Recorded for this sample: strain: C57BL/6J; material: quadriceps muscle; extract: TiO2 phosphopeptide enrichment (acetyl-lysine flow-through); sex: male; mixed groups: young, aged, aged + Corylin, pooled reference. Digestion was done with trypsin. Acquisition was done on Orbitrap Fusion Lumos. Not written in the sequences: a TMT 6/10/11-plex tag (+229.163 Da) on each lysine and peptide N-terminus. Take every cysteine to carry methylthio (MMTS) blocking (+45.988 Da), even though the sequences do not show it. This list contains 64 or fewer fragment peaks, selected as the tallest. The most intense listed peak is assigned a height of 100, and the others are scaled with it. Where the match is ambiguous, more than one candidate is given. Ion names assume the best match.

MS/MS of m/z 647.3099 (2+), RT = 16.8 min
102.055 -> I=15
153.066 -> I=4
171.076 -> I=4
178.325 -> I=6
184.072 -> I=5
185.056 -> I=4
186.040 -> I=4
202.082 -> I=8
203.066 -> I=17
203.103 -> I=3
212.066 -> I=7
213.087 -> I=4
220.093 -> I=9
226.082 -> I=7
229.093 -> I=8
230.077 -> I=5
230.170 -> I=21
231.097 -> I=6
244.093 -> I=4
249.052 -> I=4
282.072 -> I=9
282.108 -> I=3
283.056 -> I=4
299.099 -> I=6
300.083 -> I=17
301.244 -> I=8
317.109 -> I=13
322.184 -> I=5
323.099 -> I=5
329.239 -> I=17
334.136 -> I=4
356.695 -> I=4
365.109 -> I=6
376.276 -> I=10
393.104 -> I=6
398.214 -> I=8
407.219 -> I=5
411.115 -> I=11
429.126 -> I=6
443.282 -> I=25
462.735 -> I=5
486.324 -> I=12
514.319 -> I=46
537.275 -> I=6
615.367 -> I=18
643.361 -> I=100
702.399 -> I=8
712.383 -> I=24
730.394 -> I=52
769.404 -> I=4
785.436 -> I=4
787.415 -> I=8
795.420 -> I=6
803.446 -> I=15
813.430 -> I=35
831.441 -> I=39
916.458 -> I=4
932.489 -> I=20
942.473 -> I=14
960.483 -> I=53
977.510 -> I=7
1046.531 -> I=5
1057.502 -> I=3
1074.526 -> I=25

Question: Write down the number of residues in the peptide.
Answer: Number of residues: 10.

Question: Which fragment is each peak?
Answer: y2 +NS 220.093 | y3 +N 334.136 | b1 +V 329.239 | b2 +N 443.282 | b3 +A 514.319 | b4 +E 643.361 | b5 +S 730.394 | b6 +T 831.441 | b7 +E 960.483 | b8 +N 1074.526 | y2-H2O 202.082 | y2-NH3 203.066 | y3-NH3 317.109 | b5-H2O 712.383 | b6-H2O 813.430 | b7-H2O 942.473 | b8-NH3 1057.502 | a1 301.244 | a3 486.324 | a4 615.367 | a5 702.399 | a6 803.446 | a7 932.489 | a8 1046.531 | internal TE-CO 203.103 | internal TE-H2O 213.087 | internal EN-H2O 226.082 | internal NN 229.093 | internal TE 231.097 | internal EN 244.093 | E immonium 102.055 | cleaved tag 230.170

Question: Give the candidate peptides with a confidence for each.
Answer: VNAESTENNS 0.99